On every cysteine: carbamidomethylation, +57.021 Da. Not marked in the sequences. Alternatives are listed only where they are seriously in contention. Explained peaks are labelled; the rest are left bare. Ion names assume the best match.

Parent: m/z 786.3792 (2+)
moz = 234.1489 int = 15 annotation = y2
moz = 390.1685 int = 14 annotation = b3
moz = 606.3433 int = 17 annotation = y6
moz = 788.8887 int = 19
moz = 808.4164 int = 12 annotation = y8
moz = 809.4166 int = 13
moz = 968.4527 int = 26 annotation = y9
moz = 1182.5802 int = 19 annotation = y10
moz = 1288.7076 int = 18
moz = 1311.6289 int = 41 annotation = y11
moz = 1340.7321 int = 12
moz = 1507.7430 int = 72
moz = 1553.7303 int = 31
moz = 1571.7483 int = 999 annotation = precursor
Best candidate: M(ox)LEK(hib)CAMTALSSK (0.40)

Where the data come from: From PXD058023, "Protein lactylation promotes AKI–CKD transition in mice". Sample organism: Mus musculus. The sample: material: kidney. Cleavage enzyme: trypsin. The instrument in this experiment was timsTOF Pro. The peak lists were processed by MaxQuant, which moves fragments of known charge to their 1+ m/z.